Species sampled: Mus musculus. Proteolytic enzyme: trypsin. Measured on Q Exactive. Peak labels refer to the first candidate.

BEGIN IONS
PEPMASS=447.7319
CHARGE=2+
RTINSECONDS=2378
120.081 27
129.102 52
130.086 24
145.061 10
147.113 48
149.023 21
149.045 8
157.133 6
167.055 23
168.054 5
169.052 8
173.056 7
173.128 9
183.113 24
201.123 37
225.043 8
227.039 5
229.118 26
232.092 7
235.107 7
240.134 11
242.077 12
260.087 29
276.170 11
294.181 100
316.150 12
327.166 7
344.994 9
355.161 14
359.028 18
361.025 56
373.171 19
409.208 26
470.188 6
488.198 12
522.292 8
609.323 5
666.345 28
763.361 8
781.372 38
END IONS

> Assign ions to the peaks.
Imm-F at 120.08; y1-H2O at 129.10; y1-NH3 at 130.09; int. GS at 145.06; y1 at 147.11; int. DG at 173.06; a2 at 201.12; b2 at 229.12; int. DGS-H2O at 242.08; int. DGS at 260.09; y2-H2O at 276.17; y2 at 294.18; int. SLD at 316.15; b4-H2O at 355.16; b4 at 373.17; y3 at 409.21; y4 at 522.29; y5 at 609.32; y6 at 666.35; y7-H2O at 763.36; y7 at 781.37

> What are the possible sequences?
IDGSLDFK
Reliability: firm